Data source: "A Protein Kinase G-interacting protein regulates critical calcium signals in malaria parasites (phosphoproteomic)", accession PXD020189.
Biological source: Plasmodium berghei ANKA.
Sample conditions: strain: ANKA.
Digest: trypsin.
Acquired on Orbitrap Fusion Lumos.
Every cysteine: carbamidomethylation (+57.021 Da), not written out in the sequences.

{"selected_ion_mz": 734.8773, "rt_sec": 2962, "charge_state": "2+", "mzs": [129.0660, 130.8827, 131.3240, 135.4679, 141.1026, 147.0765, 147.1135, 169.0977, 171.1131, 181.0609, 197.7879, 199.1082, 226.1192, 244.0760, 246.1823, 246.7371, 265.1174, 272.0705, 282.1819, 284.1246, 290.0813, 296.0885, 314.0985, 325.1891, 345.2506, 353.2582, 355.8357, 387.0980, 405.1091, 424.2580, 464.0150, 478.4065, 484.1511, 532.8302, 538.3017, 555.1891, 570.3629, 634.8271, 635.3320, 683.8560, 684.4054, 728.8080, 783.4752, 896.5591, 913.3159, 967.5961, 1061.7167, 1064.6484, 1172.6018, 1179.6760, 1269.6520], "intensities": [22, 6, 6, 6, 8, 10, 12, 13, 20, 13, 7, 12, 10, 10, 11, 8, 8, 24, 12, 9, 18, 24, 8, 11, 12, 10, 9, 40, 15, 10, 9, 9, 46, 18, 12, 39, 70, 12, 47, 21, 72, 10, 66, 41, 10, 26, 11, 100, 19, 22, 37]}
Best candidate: ECDPALVNPQVVK
How sure: confident
Modified residues: only the fixed ones; Calculated monoisotopic mass: 1467.7392 Da; Mass error: +0.6 ppm; Intensity explained: 65%; Backbone bonds with an ion: 10 of 12; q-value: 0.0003; Protein's organism: Plasmodium berghei; Residues the ladder does not order: E1-C2, P9-Q10
Fragment assignments:
147.11,y1
246.18,y2
345.25,y3
570.36,y5
684.41,y6
783.48,y7
896.56,y8
967.60,y9
1064.65,y10
532.83,y10²⁺
1179.68,y11
290.08,b2
405.11,b3
272.07,b2-H2O
387.10,b3-H2O
484.15,b4-H2O
555.19,b5-H2O
141.10,internal PA-CO
169.10,internal PA
226.12,internal PQ
282.18,internal PAL
284.12,internal DPA
325.19,internal PQV
424.26,internal LVNP